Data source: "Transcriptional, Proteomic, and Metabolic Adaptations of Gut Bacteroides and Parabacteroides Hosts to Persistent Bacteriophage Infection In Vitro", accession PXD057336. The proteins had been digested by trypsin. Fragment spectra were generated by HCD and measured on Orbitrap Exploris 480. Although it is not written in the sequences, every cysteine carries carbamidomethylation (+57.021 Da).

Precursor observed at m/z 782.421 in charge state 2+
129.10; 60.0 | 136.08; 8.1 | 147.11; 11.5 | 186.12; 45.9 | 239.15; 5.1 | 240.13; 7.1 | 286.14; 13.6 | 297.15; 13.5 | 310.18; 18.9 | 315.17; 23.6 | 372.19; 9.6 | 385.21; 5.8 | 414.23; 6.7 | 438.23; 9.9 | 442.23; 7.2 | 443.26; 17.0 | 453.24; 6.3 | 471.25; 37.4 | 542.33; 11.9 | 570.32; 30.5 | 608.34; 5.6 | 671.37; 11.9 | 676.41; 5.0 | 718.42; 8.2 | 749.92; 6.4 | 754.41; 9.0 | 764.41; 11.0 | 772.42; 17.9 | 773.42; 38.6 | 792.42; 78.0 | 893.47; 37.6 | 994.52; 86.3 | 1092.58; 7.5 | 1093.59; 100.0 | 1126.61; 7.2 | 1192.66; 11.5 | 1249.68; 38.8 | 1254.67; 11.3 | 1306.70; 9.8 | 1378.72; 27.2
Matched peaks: 147.11 y1 +K | 310.18 y2 +Y | 438.23 y3 +Q | 608.34 y5 +GL | 792.42 y7 +PS | 893.47 y8 +T | 994.52 y9 +T | 1093.59 y10 +V | 1192.66 y11 +V | 1249.68 y12 +G | 1378.72 y13 +E | 186.12 b2 +GK | 315.17 b3 +E | 372.19 b4 +G | 471.25 b5 +V | 570.32 b6 +V | 671.37 b7 +T | 772.42 b8 +T | 1126.61 b12 | 1254.67 b13 +Q | 129.10 y1-H2O | 297.15 b3-H2O | 453.24 b5-H2O | 754.41 b8-H2O | 443.26 a5 | 542.33 a6 | 773.42 prec-H2O++ | 286.14 internal EGV | 385.21 internal EGVV | 414.23 internal KEGV | 136.08 immonium Y
Proposed sequence: GKEGVVTTPSGLQYK (very high, 99%)
Theoretical neutral mass: 1562.8304 Da; Cleavages seen: 11 of 14; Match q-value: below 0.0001; Precursor neutral mass: 1562.827 Da; Residues whose order the peaks leave open: G1-K2, P9-S10, G11-L12